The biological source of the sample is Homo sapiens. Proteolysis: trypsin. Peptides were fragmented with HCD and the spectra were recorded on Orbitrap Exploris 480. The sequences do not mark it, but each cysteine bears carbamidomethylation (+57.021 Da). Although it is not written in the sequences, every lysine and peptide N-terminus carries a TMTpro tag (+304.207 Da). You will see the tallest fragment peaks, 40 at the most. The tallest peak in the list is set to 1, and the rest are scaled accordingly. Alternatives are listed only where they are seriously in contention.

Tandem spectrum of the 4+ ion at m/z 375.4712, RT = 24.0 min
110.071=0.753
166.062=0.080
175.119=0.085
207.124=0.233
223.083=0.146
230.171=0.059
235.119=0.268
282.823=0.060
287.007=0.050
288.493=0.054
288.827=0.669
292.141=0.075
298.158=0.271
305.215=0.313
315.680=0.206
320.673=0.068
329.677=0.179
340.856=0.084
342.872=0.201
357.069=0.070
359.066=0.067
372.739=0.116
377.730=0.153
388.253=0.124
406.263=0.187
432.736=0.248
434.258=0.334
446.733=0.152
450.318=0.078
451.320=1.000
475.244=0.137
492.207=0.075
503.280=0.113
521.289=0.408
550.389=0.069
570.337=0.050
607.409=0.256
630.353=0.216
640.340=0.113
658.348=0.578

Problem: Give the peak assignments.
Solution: y1 +K 451.320, y2 +V 550.389, y3 +G 607.409, y4^2 +H 372.739, b1 +E 434.258, b2 +S 521.289, b3 +H 658.348, b3^2 329.677, b5^2 +PH 446.733, b5^3 298.158, b6^2 +G 475.244, b2-H2O 503.280, b3-H2O 640.340, b3-H2O^2 320.673, a1 406.263, a3 630.353, int(HP-CO) 207.124, int(HP) 235.119, int(PHG) 292.141, Imm-H 110.071, intact tag 305.215

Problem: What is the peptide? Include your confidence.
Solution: ESHPHGVK
Assignment confidence: secure

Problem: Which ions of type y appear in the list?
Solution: y1, y2, y3 and y4.

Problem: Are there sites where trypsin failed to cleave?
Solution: No missed cleavages.